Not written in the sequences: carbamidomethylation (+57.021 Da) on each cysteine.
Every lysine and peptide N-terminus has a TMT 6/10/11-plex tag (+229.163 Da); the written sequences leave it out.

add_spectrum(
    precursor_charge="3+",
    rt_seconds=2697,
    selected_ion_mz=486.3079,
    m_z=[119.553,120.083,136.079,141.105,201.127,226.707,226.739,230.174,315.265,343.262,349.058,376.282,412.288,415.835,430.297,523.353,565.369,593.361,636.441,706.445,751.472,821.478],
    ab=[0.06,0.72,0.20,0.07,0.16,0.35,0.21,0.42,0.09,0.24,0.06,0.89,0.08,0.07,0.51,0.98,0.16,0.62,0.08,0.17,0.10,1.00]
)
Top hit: ISYLDIFK
Reliability: confident, 99%
Other contenders: n/a
Molecular formula: C65[13C]8H115N11[15N]2O17 | Calculated monoisotopic mass: 1455.8743 Da | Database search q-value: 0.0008
What each peak is:
120.083: Imm-F
136.079: Imm-Y
230.174: tag ion
315.265: a1
343.262: b1
376.282: y1
412.288: b2-H2O
430.297: b2
523.353: y2
565.369: a3
593.361: b3
636.441: y3
706.445: b4
751.472: y4
821.478: b5

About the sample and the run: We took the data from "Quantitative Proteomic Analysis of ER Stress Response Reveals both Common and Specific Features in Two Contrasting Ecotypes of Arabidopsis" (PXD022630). The sample was taken from Arabidopsis thaliana. Sample conditions: material: whole seedlings. Enzyme used for proteolysis: trypsin. Data were collected with HCD fragmentation on Q Exactive.